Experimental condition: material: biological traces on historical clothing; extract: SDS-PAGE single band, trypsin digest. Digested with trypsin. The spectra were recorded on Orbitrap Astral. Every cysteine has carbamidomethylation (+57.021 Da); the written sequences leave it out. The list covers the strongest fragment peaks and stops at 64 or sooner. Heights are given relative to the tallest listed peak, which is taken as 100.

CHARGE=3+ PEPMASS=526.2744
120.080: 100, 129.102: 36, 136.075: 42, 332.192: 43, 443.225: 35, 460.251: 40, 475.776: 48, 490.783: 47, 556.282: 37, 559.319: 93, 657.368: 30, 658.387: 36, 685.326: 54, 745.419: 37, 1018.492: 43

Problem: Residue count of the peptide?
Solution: It contains 14 residues.

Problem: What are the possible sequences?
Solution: DGQRVEFSVVQGQK
Probability: 99%

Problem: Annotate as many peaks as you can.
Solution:
m/z 120.080: imm. F
m/z 129.102: y1-H2O
m/z 332.192: y3
m/z 443.225: y4-NH3
m/z 460.251: y4
m/z 556.282: b5
m/z 559.319: y5
m/z 658.387: y6
m/z 685.326: b6
m/z 745.419: y7
m/z 1018.492: b9

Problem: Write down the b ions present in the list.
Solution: b5, b6 and b9.

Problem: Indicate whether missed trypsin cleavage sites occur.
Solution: Cleavage did not occur after R4; the total is 1.